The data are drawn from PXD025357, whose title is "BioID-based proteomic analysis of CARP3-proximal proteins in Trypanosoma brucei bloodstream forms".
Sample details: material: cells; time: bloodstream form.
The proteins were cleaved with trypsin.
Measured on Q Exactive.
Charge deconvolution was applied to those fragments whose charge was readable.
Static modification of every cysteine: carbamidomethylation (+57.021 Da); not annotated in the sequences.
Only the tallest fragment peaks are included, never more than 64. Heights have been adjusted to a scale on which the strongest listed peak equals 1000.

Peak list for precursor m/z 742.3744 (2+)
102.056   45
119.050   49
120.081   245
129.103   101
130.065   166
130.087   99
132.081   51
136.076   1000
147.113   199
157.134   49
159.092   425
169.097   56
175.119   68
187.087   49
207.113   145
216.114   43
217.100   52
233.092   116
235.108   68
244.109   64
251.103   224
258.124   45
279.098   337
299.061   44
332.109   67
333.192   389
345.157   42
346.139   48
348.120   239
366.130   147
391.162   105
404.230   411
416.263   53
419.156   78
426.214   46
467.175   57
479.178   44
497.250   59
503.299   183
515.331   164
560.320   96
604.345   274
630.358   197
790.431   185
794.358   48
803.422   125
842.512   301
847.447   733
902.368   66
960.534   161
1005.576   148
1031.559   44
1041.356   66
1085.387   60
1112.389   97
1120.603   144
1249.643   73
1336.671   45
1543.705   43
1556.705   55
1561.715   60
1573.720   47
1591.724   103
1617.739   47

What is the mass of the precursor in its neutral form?
The m/z less the proton mass (1.00728), all multiplied by 2, is 1482.734 Da.

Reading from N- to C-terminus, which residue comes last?
R = arginine.

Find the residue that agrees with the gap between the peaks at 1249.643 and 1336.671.
Delta = 87.028; match: serine (S) (residue mass 87.032).

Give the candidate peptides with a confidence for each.
FSEDYVIDVLQR
ID confidence: 0.99

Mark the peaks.
  175.119 y1
  416.263 y3
  515.331 y4
  630.358 y5
  842.512 y7
  1005.576 y8
  1120.603 y9
  1249.643 y10
  1336.671 y11
  235.108 b2
  479.178 b4
  217.100 b2-H2O
  346.139 b3-H2O
  207.113 a2
  332.109 int(SED)
  102.056 immonium E
  120.081 immonium F
  136.076 immonium Y

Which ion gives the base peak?
m/z 136.076 is assigned as immonium Y, that is, the immonium ion of tyrosine.